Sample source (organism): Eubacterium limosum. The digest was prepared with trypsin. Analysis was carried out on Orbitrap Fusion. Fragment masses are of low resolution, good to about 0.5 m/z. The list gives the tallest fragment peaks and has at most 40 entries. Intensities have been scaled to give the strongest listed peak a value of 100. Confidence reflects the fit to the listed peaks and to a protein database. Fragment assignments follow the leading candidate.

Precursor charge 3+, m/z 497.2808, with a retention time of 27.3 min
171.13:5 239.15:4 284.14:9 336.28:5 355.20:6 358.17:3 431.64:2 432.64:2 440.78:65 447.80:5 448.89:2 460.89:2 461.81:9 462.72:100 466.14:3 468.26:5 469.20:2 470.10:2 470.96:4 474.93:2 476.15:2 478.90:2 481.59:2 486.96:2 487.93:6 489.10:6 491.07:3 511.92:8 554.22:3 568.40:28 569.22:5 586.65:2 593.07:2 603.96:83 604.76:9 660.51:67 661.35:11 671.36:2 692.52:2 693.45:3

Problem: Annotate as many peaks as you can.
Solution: 171.13 -> b2, 284.14 -> b3, 355.20 -> b4, 440.78 -> y12+++, 447.80 -> y8++, 468.26 -> b5, 469.20 -> b5 isotope, 511.92 -> y9++, 554.22 -> y4, 568.40 -> y10++ or a6, 603.96 -> y11++, 660.51 -> y12++, 693.45 -> b7

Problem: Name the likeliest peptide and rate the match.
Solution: GLIAIKPSGVEYDK (prob. 0.99)

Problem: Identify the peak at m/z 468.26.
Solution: At m/z 468.26: b5, corresponding to the first 5 residues (GLIAI), charge 1+.